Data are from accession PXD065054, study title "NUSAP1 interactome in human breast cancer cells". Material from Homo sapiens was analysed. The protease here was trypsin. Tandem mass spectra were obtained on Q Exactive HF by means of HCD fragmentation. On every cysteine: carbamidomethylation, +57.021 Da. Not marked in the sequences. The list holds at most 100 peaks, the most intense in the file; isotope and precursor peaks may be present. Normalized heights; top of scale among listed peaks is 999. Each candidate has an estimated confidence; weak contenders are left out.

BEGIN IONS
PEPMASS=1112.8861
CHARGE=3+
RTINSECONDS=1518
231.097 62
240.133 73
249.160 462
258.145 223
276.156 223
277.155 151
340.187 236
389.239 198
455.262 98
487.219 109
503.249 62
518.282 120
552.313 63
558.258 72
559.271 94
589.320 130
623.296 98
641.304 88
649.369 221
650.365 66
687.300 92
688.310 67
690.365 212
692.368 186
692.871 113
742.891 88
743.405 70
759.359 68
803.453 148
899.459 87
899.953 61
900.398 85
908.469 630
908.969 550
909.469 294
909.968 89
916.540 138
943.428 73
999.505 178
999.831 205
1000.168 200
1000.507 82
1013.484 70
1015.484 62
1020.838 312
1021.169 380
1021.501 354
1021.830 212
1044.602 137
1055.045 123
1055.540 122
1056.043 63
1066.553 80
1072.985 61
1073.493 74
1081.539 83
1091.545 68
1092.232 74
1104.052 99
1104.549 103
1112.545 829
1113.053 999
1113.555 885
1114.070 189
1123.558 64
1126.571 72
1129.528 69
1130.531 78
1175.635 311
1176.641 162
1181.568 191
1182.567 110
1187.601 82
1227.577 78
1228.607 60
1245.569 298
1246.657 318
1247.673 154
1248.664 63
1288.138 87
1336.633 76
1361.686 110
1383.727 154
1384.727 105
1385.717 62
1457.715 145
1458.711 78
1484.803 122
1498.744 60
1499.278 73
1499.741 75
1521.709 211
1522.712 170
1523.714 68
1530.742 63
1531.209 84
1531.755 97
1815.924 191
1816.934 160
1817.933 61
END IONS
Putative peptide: YLPELM(+15.99)AEKDSLDPSFTHAMQLLTAEIEK
Estimated confidence: 99%
PTMs: oxidation on M6 | Molecular formula: C148H234N34O49S2 | Calculated mass: 3335.6305 Da | Error: +1.8 ppm | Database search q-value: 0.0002 | Protein match: KH domain-containing, RNA-binding, signal transduction-associated protein 1 (KHDRBS1, Q07666) | Location: 103-131 | Species: Homo sapiens
Matched peaks:
908.469 y16++
908.969 y16++ M+1
249.160 a2
1021.169 y27+++ M+1
1021.501 y27+++ M+2
1246.657 y11
1020.838 y27+++
1175.635 y10
909.469 y16++ M+2
340.187 int(LPE)
276.156 y2
258.145 y2-H2O
690.365 y6
1021.830 y27+++ M+3
1521.709 b13
389.239 y3
1815.924 y16
692.368 y12++
1522.712 b13 M+1
1176.641 y10 M+1
1816.934 y16 M+1
1383.727 y12
277.155 b2
803.453 y7
1457.715 b13-CH4SO
916.540 y8
1044.602 y9
589.320 y5
518.282 y4
692.871 y12++ M+1
487.219 int(PELM(+15.99))
1384.727 y12 M+1
687.300 int(PELM(+15.99)AE)
909.968 y16++ M+3
641.304 int(PSFTHA)
742.891 y13++
899.459 y16-H2O++
1187.601 y21++
1458.711 b13-CH4SO M+1
1073.493 b19-NH3++ M+1
558.258 int(PELM(+15.99)A)
1091.545 b9
1523.714 b13 M+2
688.310 int(PELM(+15.99)AE) M+1
1123.558 y20++
1530.742 y27++
503.249 b4
899.953 y16-H2O++ M+1
1072.985 b19-NH3++
1817.933 y16 M+2
1498.744 y27-CH4SO++